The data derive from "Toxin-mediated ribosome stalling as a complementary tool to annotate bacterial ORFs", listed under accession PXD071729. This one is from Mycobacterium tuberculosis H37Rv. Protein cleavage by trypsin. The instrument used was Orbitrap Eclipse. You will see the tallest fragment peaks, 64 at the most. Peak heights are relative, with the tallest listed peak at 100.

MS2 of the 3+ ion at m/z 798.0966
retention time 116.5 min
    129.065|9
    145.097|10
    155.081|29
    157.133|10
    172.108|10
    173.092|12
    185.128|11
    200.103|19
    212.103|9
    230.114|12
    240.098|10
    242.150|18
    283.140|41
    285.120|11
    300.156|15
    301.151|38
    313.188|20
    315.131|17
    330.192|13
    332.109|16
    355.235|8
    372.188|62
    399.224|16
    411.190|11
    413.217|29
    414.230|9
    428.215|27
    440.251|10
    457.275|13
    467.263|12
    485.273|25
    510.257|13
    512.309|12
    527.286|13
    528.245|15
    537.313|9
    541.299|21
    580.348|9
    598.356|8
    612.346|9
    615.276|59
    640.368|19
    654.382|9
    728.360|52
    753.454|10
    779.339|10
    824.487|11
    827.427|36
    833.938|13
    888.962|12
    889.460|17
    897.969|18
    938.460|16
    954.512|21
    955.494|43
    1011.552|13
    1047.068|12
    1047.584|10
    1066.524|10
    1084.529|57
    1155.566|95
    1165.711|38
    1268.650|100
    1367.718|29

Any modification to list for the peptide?
Nope.

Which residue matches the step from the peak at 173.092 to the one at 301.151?
They sit 128.059 apart, and that matches glutamine (Q) (residue mass 128.059).

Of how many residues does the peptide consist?
A total of 22 residues.

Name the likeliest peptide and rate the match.
#1 ATQALLQADLVLAEQVISDHEK 99%

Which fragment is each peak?
413.217  y3
528.245  y4
615.276  y5
728.360  y6
827.427  y7
955.494  y8
1084.529  y9
1155.566  y10
1268.650  y11
1367.718  y12
833.938  y15²⁺
897.969  y16²⁺
954.512  y17²⁺
173.092  b2
301.151  b3
372.188  b4
485.273  b5
598.356  b6
938.460  y8-NH3
1066.524  y9-H2O
888.962  y16-H2O²⁺
889.460  y16-NH3²⁺
155.081  b2-H2O
283.140  b3-H2O
467.263  b5-H2O
580.348  b6-H2O
145.097  a2
457.275  a5
157.133  AL-CO internal
172.108  QA-CO internal
185.128  AL internal
200.103  QA internal
212.103  TQ-H2O internal
230.114  TQ internal
242.150  LQ internal
300.156  ADL internal
313.188  QAL internal
315.131  QAD internal
355.235  LLQ internal
399.224  ADLV internal
428.215  LQAD internal

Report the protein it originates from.
Phosphate-specific transport system accessory protein PhoU homolog 2 (phoU2, P9WI95), residues 30 to 51.

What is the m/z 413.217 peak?
m/z 413.217 is assigned as y3, that is, the last 3 residues (HEK), charge 1+.

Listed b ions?
b2, b3, b4, b5 and b6.